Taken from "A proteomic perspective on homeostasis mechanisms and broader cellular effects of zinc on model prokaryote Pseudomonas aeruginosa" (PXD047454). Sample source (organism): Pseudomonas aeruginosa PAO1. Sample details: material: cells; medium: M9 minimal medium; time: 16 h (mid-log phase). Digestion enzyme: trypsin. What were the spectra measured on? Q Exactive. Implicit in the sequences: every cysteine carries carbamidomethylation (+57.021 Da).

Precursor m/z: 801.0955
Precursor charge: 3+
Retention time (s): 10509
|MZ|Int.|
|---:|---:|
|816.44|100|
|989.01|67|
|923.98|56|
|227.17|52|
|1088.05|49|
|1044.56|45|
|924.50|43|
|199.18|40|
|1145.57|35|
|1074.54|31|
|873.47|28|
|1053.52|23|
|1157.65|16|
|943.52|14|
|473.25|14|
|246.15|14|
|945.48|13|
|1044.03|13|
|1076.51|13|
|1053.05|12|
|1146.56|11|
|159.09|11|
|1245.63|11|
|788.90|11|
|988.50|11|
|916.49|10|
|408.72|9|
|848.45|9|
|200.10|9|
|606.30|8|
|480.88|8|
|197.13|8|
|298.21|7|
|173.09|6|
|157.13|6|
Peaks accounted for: -
Best match: no reliable match
Precursor neutral mass: 2400.265 Da